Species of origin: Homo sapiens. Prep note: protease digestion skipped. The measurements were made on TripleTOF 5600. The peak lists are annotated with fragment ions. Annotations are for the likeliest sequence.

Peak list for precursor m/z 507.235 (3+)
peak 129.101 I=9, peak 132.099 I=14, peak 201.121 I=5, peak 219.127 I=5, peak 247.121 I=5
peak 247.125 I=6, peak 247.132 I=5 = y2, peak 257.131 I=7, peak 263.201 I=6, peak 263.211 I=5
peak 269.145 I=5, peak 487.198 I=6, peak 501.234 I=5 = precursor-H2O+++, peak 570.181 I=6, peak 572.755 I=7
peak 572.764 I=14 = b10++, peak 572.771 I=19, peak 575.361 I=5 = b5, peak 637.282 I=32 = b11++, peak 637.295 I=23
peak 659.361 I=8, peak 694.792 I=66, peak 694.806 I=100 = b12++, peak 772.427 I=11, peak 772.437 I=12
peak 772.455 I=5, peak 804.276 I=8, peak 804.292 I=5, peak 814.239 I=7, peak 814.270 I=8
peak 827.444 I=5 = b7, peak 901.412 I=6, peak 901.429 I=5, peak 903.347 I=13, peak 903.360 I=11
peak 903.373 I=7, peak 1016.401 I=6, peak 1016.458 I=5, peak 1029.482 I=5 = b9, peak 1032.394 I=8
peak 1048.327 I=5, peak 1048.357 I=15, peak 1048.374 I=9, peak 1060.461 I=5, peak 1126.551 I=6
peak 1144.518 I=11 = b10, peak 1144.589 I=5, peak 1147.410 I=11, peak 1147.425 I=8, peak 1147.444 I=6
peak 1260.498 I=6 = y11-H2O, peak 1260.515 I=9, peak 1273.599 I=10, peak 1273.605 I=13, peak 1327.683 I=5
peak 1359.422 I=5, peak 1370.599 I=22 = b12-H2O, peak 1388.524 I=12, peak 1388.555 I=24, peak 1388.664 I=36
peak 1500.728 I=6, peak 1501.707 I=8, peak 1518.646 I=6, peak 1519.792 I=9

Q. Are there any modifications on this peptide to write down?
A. No modifications to list.

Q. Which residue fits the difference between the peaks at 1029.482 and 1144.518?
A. It works out to 115.036, which fits aspartate (D) (residue mass 115.027).

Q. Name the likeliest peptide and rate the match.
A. KLVSFHDDSDEDL
Match probability: 99%

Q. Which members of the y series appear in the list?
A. y2.

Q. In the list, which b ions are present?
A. b5, b7, b9, b10, b11 and b12.

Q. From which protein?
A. Cation-independent mannose-6-phosphate receptor (IGF2R, P11717), residues 2476 to 2488.

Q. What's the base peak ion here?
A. m/z 694.806 is due to b12++, that is, the first 12 residues (KLVSFHDDSDED), charge 2+.